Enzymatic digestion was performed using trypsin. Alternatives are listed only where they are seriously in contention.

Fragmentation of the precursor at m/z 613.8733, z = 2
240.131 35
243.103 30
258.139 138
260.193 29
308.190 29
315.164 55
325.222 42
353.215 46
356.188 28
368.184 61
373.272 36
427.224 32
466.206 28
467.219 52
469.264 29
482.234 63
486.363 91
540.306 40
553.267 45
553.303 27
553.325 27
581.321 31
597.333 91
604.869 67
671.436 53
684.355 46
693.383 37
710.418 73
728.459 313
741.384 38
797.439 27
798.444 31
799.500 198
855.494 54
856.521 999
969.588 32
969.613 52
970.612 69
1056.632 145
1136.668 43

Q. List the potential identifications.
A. GISLGAGNAILIK (secure)

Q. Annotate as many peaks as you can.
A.
ion	m/z
y2	260.193
y3	373.272
y4	486.363
y6	671.436
y7	728.459
y8	799.500
y9	856.521
y10	969.613
y11	1056.632
b3	258.139
b9	741.384
b3-H2O	240.131
b4-H2O	353.215
p-H2O++	604.869
internal-GNAI	356.188

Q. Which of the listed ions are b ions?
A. b3 and b9.